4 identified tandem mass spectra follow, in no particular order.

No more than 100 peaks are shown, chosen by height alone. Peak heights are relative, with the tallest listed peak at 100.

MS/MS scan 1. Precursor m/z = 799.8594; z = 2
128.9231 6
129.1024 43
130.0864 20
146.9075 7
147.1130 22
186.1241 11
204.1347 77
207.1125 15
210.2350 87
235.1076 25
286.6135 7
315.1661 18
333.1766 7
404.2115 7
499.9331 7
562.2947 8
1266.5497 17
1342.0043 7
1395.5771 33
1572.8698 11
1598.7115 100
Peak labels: 129.1024 y1-H2O, 130.0864 y1-NH3, 147.1130 y1, 186.1241 y2-H2O, 204.1347 y2, 207.1125 a2, 235.1076 b2, 315.1661 y3-H2O, 333.1766 y3, 404.2115 y4, 1266.5497 b11, 1395.5771 b12, 1598.7115 p
Plausible peptides:
- SFMQEREETGAEGK (probable, 90%)

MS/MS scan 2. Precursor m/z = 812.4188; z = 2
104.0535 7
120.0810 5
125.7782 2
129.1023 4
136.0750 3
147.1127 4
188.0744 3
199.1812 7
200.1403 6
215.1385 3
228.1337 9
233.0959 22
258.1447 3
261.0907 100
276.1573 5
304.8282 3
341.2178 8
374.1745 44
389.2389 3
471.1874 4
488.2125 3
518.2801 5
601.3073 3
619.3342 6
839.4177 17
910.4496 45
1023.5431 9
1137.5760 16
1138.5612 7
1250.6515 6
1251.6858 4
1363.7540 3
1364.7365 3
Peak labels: 104.0535 immonium M, 129.1023 y1-H2O, 136.0750 immonium Y, 147.1127 y1, 200.1403 internal IN-CO, 228.1337 internal IN, 233.0959 a2, 258.1447 y2-H2O, 261.0907 b2, 276.1573 y2, 341.2178 internal IIN, 374.1745 b3, 389.2389 y3, 518.2801 y4, 601.3073 b5, 619.3342 y5, 839.4177 y7, 910.4496 y8, 1023.5431 y9, 1137.5760 y10, 1250.6515 y11, 1363.7540 y12
Plausible peptides:
- MEIINIAGYTEIEK (confident, 99%)

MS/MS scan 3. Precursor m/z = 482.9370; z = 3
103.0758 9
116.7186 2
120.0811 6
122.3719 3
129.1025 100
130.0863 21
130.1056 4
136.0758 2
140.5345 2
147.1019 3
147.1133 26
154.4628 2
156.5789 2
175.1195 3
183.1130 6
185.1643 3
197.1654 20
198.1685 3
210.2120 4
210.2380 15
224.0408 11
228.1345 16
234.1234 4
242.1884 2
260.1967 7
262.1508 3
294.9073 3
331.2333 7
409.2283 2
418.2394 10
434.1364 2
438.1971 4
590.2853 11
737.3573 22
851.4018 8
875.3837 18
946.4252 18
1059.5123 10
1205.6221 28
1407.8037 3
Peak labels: 129.1025 y1-H2O, 130.0863 y1-NH3, 130.1056 y1-H2O M+1, 136.0758 immonium Y, 147.1133 y1, 242.1884 b2, 260.1967 y2, 331.2333 y3, 1205.6221 y10
Plausible peptides:
- KIPDRIDYDAIK (probable, 90%)

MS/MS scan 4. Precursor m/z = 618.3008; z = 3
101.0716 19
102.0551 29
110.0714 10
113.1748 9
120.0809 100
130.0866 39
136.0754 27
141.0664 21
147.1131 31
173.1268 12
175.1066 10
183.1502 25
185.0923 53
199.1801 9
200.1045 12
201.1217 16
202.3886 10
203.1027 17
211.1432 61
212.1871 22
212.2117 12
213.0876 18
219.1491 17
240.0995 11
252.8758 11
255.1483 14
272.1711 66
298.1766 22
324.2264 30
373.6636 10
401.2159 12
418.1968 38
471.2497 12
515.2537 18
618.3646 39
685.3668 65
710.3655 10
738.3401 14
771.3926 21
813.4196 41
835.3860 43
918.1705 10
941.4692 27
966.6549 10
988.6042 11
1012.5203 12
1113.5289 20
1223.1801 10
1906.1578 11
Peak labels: 102.0551 immonium E, 120.0809 immonium F, 130.0866 y1-NH3, 147.1131 y1, 199.1801 a2, 418.1968 y7++, 471.2497 b4, 738.3401 y6, 771.3926 y7-CH4SO, 835.3860 y7
Plausible peptides:
- LLEDLSFEAPDVTM[Oxidation]EK (probable, 90%)

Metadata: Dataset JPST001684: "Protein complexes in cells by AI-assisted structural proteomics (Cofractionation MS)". Sampled organism(s): Bacillus subtilis subsp. subtilis str. 168. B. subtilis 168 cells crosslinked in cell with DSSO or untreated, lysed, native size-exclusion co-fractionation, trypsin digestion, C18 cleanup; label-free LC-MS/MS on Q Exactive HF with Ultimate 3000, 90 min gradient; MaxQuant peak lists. Enzyme used for proteolysis: trypsin.